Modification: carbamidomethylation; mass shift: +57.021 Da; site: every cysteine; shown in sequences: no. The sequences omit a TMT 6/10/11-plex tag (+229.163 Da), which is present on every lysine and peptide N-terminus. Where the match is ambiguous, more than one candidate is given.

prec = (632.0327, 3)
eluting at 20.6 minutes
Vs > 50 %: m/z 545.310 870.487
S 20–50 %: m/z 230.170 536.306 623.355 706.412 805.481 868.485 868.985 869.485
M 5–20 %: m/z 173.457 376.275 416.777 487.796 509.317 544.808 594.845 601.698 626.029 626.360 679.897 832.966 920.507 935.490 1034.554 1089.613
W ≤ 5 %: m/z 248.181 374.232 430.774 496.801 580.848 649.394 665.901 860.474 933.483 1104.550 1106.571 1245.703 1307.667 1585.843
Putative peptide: KCLNDVGICK
How sure: 0.99
Modifications: only the fixed ones | Calculated mass: 1893.0785 Da | Intensity explained: 60% | Cleavages seen: 9 of 9 | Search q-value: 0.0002 | Observed mass: 1893.076 Da | Order taken from the database: none
Assignments:
545.310 b5++
706.412 y4
536.306 y2
805.481 y5
623.355 b7++
230.170 whole tag
626.360 parent-NH3+++
594.845 b6++
376.275 y1
487.796 b4++
679.897 b8++
1089.613 b5
626.029 parent-H2O+++
1034.554 y7
920.507 y6
430.774 b3++
649.394 y3
374.232 b2++
1245.703 b7
1307.667 y9

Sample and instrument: This one is from Homo sapiens. Sample conditions: material: sperm from semen; clinical group: normal. The enzyme used for digestion was trypsin. MS2 spectra: HCD, acquired on Orbitrap Fusion.